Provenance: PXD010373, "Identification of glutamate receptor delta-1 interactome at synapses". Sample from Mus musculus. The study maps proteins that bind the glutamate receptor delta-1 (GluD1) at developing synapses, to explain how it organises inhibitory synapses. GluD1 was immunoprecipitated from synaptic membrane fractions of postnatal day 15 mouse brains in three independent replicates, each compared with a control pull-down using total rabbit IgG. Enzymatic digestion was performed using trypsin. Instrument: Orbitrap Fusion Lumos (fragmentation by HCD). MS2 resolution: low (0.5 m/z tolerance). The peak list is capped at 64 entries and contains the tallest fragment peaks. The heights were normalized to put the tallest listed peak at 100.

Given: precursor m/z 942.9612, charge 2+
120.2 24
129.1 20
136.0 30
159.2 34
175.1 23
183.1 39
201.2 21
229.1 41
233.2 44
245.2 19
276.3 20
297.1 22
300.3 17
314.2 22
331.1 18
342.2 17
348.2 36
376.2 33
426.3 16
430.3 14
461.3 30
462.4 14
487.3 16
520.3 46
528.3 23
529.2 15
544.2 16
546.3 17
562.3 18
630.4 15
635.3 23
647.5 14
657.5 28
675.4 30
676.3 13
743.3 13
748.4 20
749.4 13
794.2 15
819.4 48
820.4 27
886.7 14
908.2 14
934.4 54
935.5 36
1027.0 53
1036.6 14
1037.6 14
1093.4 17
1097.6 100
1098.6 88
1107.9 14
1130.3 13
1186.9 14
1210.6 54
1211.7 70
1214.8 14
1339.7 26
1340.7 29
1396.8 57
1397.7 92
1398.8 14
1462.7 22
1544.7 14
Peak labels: y1 at 175.1 | y2 at 276.3 | y4 at 520.3 | y5 at 635.3 | y6 at 748.4 | y7 at 819.4 | y9 at 1097.6 | y10 at 1210.6 | y11 at 1339.7 | y12 at 1396.8 | y17^2+ at 886.7 | b5 at 342.2 | b7 at 546.3 | b8 at 675.4 | b7-H2O at 528.3 | b8-H2O at 657.5 | a5 at 314.2 | a6 at 461.3 | immonium F at 120.2 | immonium Y at 136.0 | b8 iso1 at 676.3 | y7 iso1 at 820.4 | y9 iso1 at 1098.6
Ranked matches:
1. IGGGGFGEIYDALDMLTR - almost certain
PTMs: none
Elemental formula: C83H129N21O27S
Calculated mass: 1883.9087 Da
Precursor mass error: -0.5 ppm
Bonds covered: 12 of 17
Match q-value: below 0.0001
Protein match: Tau-tubulin kinase 2 (Ttbk2, Q3UVR3)
Residues: 27-44
Species: Mus musculus
Neutral mass: 1883.908 Da
Order not fixed by the main ion series: Y10-D11, M15-L16